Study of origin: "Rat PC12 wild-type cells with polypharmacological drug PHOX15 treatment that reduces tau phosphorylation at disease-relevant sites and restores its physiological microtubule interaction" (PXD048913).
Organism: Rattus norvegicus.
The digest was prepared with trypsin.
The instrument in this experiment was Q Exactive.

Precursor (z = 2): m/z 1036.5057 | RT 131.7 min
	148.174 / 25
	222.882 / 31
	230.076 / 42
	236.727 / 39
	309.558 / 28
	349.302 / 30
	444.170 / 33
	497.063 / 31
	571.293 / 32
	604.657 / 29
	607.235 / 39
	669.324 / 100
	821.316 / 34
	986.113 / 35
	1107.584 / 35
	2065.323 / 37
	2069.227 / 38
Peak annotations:
- 669.324: y5+
- 230.076: b2+ +DN
- 444.170: b4+ +VD
- 607.235: b5+ +Y
- 571.293: PIMTQ internal
Potential peptides:
  DNVDYILPIMTQPYDFK (0.90)
Formula: C96H142N20O29S | Calculated monoisotopic mass: 2070.9972 Da | Share of listed intensity explained: 39% | Cleavages seen: 4 of 16 | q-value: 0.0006